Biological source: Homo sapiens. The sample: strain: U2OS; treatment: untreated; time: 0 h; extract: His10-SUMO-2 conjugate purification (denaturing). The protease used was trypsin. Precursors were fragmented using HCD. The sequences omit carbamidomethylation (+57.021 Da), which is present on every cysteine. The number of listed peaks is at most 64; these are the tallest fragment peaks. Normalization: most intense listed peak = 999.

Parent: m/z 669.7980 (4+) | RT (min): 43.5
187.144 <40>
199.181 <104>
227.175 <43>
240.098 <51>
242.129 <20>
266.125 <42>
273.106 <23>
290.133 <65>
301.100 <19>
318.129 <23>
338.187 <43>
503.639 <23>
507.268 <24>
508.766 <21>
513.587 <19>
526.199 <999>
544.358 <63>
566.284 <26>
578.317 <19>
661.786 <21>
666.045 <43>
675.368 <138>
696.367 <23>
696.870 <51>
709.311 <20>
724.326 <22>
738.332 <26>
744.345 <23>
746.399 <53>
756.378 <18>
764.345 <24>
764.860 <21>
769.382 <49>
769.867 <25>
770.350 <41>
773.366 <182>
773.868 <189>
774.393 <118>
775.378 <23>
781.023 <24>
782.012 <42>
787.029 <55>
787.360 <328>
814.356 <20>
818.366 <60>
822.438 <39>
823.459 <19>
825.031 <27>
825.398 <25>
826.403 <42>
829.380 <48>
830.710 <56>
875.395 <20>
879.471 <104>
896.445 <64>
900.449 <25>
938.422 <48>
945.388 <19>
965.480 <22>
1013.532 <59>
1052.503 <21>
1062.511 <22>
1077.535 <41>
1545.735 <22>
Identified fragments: a2 (290.133); b2 (318.129); y9^2+ (508.766); y5 (544.358); y10^2+ (566.284); y14-18^2+ (764.345); y14-17^2+ (764.860); y14^2+ (773.366); y14^2+ isotope (773.868); y20^3+ (787.029); y7 (822.438); y21^3+ (830.710); y8 (879.471); y14 (1545.735)
Leading candidate: WMEQYQHQPMADDHGYDAVARK - probable, 90%
Molecular formula: C116H166N34O36S2 | Monoisotopic mass: 2675.1645 Da | Error: -0.6 ppm | Intensity explained: 22% | Order not fixed by the main ion series: E3-Q8, P9-D12, Y16-D17, A18-K22